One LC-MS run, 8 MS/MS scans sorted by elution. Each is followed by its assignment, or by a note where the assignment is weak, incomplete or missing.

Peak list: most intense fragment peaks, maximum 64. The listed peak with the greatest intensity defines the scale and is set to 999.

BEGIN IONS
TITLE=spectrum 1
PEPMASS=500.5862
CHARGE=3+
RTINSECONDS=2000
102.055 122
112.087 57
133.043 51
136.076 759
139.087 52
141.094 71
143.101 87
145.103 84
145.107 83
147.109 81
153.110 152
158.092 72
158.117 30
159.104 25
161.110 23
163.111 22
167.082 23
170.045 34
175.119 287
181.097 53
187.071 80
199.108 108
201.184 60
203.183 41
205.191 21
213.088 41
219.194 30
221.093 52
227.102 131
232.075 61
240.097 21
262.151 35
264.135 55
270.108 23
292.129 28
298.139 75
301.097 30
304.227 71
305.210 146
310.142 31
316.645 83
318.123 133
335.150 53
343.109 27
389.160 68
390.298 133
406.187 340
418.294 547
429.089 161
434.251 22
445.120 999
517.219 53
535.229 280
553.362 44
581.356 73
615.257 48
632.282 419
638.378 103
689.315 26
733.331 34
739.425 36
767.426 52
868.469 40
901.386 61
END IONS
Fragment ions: immonium E 102.06, immonium R-NH3 112.09, immonium C(cam) 133.04, immonium Y 136.08, y_1-NH3 158.09, y_1 175.12, TP-H2O internal 181.10, GE internal 187.07, TP internal 199.11, YG internal 221.09, PE internal 227.10, AC[Carbamidomethyl] internal 232.08, PEA internal 298.14, intact tag 305.21, y_5(2+) 316.65, y_2-NH3 318.12, y_2 335.15, y_3-NH3 389.16, a_1 390.30, y_3 406.19, b_1 418.29, y_4-H2O 517.22, y_4 535.23, a_2 553.36, b_2 581.36, y_5-NH3 615.26, y_5 632.28, b_3 638.38, y_6 733.33, a_4 739.43, b_4 767.43, b_5 868.47, y_8-H2O 901.39
Assignment: [iTRAQ8plex]-IYGETPEAC[Carbamidomethyl]R (prob. 99%)
PTMs: an iTRAQ 8-plex tag on the N-terminus and carbamidomethylation on C9
Precursor mass error: -1.7 ppm
Residues the ladder does not order: none

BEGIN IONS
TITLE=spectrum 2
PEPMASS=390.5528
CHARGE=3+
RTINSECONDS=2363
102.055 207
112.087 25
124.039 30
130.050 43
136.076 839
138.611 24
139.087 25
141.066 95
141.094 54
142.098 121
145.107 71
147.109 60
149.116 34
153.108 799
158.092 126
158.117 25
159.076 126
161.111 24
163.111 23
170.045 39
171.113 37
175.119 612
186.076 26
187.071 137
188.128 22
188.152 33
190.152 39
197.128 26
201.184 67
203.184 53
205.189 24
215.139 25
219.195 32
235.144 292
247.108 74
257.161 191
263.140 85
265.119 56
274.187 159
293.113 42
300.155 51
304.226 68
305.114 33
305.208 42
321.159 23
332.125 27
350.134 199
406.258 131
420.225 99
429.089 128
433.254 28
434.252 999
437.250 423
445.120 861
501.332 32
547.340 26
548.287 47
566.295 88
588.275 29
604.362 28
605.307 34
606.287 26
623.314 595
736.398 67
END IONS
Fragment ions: immonium E 102.06, immonium R-NH3 112.09, immonium Y 136.08, y_1-NH3 158.09, GE-CO internal 159.08, IG internal 171.11, y_1 175.12, GE internal 187.07, YV-CO internal 235.14, y_2-NH3 257.16, YV internal 263.14, EY-CO internal 265.12, y_2 274.19, EY internal 293.11, IGE internal 300.16, intact tag 305.21, GEY-H2O internal 332.13, GEY internal 350.13, a_1 406.26, y_3-NH3 420.23, b_1 434.25, y_3 437.25, b_2 547.34, y_4-H2O 548.29, y_4 566.30, b_3 604.36, y_5-H2O 605.31, y_5-NH3 606.29, y_5 623.31, y_6 736.40
Assignment: [iTRAQ8plex]-EIGEYVR (prob. 99%)
PTMs: an iTRAQ 8-plex tag on the N-terminus
Precursor mass error: -2.5 ppm
Source protein: H/ACA ribonucleoprotein complex subunit DKC1 (Dkc1, P40615)
Protein positions: 83-89
Residues the ladder does not order: none

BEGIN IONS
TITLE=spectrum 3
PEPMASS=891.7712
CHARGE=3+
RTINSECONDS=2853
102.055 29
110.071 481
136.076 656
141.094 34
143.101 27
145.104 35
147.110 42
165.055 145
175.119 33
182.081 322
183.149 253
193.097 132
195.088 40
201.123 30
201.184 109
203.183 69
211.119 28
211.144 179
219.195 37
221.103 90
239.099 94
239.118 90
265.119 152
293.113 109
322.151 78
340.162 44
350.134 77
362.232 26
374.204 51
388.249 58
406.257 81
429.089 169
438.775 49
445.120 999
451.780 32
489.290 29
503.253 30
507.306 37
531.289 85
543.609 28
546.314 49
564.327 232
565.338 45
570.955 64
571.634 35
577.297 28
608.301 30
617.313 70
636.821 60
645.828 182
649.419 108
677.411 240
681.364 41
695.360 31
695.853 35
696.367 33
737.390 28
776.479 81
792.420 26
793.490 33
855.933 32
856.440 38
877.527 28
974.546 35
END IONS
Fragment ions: no ion series assigned
Assignment: no confident match

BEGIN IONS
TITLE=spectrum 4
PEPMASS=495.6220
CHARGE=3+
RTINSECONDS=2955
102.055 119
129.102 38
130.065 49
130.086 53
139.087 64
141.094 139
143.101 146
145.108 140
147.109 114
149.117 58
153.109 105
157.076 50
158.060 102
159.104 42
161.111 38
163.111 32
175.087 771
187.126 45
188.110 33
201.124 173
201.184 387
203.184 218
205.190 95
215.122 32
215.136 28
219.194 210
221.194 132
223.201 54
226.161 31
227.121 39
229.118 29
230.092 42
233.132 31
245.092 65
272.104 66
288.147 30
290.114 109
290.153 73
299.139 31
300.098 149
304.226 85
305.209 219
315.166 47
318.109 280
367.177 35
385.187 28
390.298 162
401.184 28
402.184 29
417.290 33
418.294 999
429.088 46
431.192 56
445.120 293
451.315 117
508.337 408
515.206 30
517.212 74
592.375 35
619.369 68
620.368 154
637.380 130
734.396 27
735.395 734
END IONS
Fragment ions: no ion series assigned
Assignment: no confident match

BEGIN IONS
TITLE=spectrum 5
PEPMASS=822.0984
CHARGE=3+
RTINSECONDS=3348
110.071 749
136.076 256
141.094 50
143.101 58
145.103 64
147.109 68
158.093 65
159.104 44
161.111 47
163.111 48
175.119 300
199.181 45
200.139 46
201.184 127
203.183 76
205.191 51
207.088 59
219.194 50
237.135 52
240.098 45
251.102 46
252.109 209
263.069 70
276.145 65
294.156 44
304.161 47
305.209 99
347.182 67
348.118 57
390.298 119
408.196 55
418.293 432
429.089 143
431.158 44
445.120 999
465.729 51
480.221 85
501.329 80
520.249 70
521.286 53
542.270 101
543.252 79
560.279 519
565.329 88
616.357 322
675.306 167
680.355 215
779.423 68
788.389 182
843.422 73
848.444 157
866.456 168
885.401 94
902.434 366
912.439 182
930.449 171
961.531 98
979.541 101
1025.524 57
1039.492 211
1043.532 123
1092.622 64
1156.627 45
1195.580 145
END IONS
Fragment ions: immonium H 110.07, immonium Y 136.08, y_1-NH3 158.09, y_1 175.12, VH internal 237.14, YS internal 251.10, HN internal 252.11, M[Oxidation]D internal 263.07, GVH internal 294.16, y_2 304.16, intact tag 305.21, a_1 390.30, GVHN internal 408.20, b_1 418.29, HNID internal 480.22, b_2-CH4SO 501.33, y_8(2+) 520.25, y_4-H2O 542.27, y_4-NH3 543.25, y_4 560.28, b_2 565.33, b_3-CH4SO 616.36, y_5 675.31, b_3 680.36, b_4-CH4SO 779.42, y_6 788.39, b_4 843.42, b_5-CH4SO 866.46, y_7-NH3 885.40, y_7 902.43, b_5-H2O 912.44, b_5 930.45, b_6-CH4SO 979.54, b_6-H2O 1025.52, y_8 1039.49, b_6 1043.53, b_7-CH4SO 1092.62, b_7 1156.63, y_10 1195.58
Assignment: [iTRAQ8plex]-IM[Oxidation]DYSLLLGVHNIDQQER (prob. 99%)
PTMs: an iTRAQ 8-plex tag on the N-terminus and oxidation on M2
Precursor mass error: -0.0 ppm
Source protein: Phosphatidylinositol 4-phosphate 5-kinase type-1 gamma (Pip5k1c, Q5I6B8)
Protein positions: 314-331
Residues the ladder does not order: G9-V10

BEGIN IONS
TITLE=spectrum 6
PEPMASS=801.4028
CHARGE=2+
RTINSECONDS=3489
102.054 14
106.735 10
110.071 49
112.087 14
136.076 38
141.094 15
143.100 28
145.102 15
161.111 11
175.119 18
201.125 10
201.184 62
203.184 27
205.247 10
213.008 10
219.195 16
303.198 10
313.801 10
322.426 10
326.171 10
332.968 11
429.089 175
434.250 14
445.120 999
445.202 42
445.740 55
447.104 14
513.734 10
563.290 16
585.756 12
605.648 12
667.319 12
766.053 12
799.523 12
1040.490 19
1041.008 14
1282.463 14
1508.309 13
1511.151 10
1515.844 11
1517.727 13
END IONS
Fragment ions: no ion series assigned
Assignment: unassigned

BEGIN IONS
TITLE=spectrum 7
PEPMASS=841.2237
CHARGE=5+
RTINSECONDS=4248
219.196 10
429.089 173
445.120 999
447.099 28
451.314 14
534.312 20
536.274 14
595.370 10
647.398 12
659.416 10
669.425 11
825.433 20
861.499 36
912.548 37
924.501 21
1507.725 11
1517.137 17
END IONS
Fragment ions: no ion series assigned
Assignment: unassigned

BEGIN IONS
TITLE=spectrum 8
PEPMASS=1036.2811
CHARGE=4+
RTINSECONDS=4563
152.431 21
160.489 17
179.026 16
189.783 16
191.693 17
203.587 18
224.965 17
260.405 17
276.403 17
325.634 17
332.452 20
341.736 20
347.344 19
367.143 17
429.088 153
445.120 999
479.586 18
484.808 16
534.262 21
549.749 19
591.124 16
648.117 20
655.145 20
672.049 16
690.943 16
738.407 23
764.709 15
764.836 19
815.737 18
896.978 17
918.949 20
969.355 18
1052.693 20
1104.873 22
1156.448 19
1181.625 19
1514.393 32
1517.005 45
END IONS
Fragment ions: no ion series assigned
Assignment: no peptide assigned

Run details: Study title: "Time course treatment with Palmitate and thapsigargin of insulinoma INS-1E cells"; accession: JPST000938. The sample is from Rattus rattus. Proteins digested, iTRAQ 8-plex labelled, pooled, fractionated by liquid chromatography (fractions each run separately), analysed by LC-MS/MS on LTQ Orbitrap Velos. The sample: material: INS-1E insulinoma cells; strain: INS-1E. The proteins had been digested by trypsin. Spectra were recorded on LTQ Orbitrap Velos using HCD fragmentation.